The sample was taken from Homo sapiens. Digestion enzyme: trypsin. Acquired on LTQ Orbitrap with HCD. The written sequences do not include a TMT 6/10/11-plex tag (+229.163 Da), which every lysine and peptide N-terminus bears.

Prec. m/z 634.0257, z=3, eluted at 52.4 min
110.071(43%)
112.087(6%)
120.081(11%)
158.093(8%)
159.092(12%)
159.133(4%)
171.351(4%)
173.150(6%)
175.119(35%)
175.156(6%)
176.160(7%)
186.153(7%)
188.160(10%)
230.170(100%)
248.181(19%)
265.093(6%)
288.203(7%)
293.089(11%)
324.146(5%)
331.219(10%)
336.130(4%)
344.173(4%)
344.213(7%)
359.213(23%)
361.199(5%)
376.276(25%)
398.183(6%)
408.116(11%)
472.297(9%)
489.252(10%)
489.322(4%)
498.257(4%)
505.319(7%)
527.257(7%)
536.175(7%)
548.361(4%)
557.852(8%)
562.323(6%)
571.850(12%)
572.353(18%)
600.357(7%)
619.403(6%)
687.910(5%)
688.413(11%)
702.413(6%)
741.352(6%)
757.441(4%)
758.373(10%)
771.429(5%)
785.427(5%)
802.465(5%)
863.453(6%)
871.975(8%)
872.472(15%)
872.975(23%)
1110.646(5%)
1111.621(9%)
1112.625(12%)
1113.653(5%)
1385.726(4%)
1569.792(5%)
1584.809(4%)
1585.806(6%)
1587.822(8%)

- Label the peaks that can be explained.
  175.119: y1 | 361.199: y2 | 498.257: y3 | 758.373: y5 | 771.429: y10^2 | 359.213: b1 | 472.297: b2 | 600.357: b3 | 571.850: b6^2 | 158.093: y1-17 | 344.173: y2-17 | 741.352: y5-17 | 331.219: a1 | 398.183: internal PYH | 110.071: immonium H | 112.087: immonium R-17 | 159.092: immonium W | 230.170: whole tag

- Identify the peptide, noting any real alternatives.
  ELQQGKPYHWR (confidence 99%)

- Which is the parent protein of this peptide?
  E3 ubiquitin-protein ligase HECTD1 (HECTD1, Q9ULT8), residues 654 to 664.